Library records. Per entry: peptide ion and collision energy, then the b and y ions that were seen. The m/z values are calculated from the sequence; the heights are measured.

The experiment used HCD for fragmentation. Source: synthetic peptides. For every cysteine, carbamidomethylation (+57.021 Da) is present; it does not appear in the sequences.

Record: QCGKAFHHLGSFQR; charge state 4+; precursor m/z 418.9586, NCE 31
- (175.1190, 260) (y1)
- (225.6266, 50) (y3^2)
- (289.0965, 20) (b2)
- (303.1775, 569) (y2)
- (354.1954, 10) (y6^2)
- (376.8614, 20) (y9^3)
- (400.5405, 20) (y10^3)
- (422.7249, 260) (y7^2)
- (450.2459, 330) (y3)
- (491.2543, 180) (y8^2)
- (515.5895, 70) (y13^3)
- (537.2780, 310) (y4)
- (564.7885, 70) (y9^2)
- (568.7745, 20) (b10^2)
- (594.2994, 999) (y5)
- (600.3071, 150) (y10^2)
- (664.3546, 20) (y11^2)
- (692.8653, 20) (y12^2)
- (707.3835, 380) (y6)
- (844.4424, 140) (y7)
- (981.5013, 10) (y8)

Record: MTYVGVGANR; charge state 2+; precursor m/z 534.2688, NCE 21
- (175.1190, 10) (y1)
- (233.0954, 270) (b2)
- (289.1619, 20) (y2)
- (360.1990, 40) (y3)
- (396.1588, 270) (b3)
- (417.2205, 340) (y4)
- (418.2247, 260) (y8^2)
- (468.7485, 50) (y9^2)
- (495.2272, 230) (b4)
- (516.2889, 140) (y5)
- (552.2487, 60) (b5)
- (573.3104, 999) (y6)
- (651.3171, 70) (b6)
- (672.3787, 390) (y7)
- (835.4421, 460) (y8)
- (936.4897, 120) (y9)

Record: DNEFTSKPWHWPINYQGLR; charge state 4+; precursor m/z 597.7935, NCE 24
- (175.1190, 161) (y1)
- (230.0771, 375) (b2)
- (288.2030, 54) (y2)
- (318.6768, 125) (y5^2)
- (345.2245, 999) (y3)
- (359.1198, 214) (b3)
- (473.2831, 518) (y4)
- (480.7667, 125) (y8^2)
- (573.8063, 107) (y9^2)
- (621.7805, 54) (b10^2)
- (628.3286, 71) (y15^3)
- (636.3464, 375) (y5)
- (639.2969, 54) (b15^3)
- (677.3514, 214) (y16^3)
- (714.8202, 125) (b11^2)
- (720.3655, 339) (y17^3)
- (750.3893, 339) (y6)
- (758.3799, 89) (y18^3)
- (763.3466, 36) (b12^2)
- (783.9019, 143) (y12^2)
- (819.8886, 161) (b13^2)
- (876.9101, 482) (b14^2)
- (958.4418, 107) (b15^2)
- (960.5261, 178) (y8)

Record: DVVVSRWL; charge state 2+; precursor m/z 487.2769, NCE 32
- (215.1026, 628) (b2)
- (314.1711, 166) (b3)
- (474.2823, 77) (y3)
- (561.3143, 845) (y4)
- (660.3828, 999) (y5)
- (759.4512, 922) (y6)

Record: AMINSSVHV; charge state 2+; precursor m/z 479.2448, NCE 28
- (118.0863, 140) (y1)
- (203.0849, 649) (b2)
- (255.1452, 589) (y2)
- (316.1689, 70) (b3)
- (354.2136, 90) (y3)
- (378.2060, 80) (y7^2)
- (441.2456, 70) (y4)
- (528.2776, 310) (y5)
- (642.3206, 999) (y6)
- (755.4046, 989) (y7)

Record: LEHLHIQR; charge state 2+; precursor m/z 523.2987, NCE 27
- (175.1190, 60) (y1)
- (243.1339, 40) (b2)
- (303.1775, 70) (y2)
- (333.7059, 20) (y5^2)
- (380.1928, 260) (b3)
- (402.2354, 999) (y6^2)
- (416.2616, 110) (y3)
- (466.7567, 160) (y7^2)
- (493.2769, 110) (b4)
- (553.3205, 420) (y4)
- (630.3358, 50) (b5)
- (666.4045, 290) (y5)
- (743.4199, 50) (b6)
- (803.4635, 130) (y6)
- (871.4785, 40) (b7)
- (932.5061, 20) (y7)

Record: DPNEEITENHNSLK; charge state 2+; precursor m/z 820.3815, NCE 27
- (147.1128, 70) (y1)
- (213.0870, 80) (b2)
- (260.1969, 50) (y2)
- (327.1299, 70) (b3)
- (347.2289, 70) (y3)
- (456.1725, 260) (b4)
- (461.2718, 80) (y4)
- (585.2151, 360) (b5)
- (592.7990, 10) (y10^2)
- (598.3307, 100) (y5)
- (657.3203, 70) (y11^2)
- (690.7867, 40) (b12^2)
- (698.2991, 190) (b6)
- (712.3737, 170) (y6)
- (714.3417, 160) (y12^2)
- (762.8681, 999) (y13^2)
- (799.3469, 40) (b7)
- (841.4163, 160) (y7)
- (928.3894, 30) (b8)
- (942.4639, 659) (y8)
- (1042.4324, 20) (b9)
- (1055.5480, 370) (y9)
- (1179.4912, 40) (b10)
- (1184.5906, 330) (y10)
- (1293.5342, 30) (b11)
- (1313.6332, 180) (y11)
- (1380.5663, 30) (b12)
- (1427.6761, 100) (y12)
- (1493.6503, 40) (b13)

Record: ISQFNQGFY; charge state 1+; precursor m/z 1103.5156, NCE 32
- (182.0812, 767) (y1)
- (201.1234, 418) (b2)
- (329.1496, 999) (y2)
- (329.1819, 813) (b3)
- (476.2504, 953) (b4)
- (514.2296, 604) (y4)
- (590.2933, 859) (b5)
- (718.3519, 953) (b6)

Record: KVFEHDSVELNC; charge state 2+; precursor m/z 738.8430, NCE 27
- (179.0485, 739) (y1)
- (228.1707, 40) (b2)
- (293.0914, 999) (y2)
- (375.2391, 30) (b3)
- (406.1755, 240) (y3)
- (422.2034, 30) (b7^2)
- (471.7376, 60) (b8^2)
- (504.2816, 50) (b4)
- (535.2181, 90) (y4)
- (536.2589, 509) (b9^2)
- (592.8010, 460) (b10^2)
- (634.2865, 10) (y5)
- (649.8224, 529) (b11^2)
- (721.3185, 90) (y6)
- (756.3675, 140) (b6)
- (843.3995, 70) (b7)
- (942.4680, 270) (b8)
- (973.4044, 50) (y8)
- (1071.5105, 490) (b9)
- (1102.4470, 20) (y9)
- (1184.5946, 549) (b10)
- (1249.5154, 70) (y10)
- (1298.6376, 260) (b11)
- (1348.5837, 30) (y11)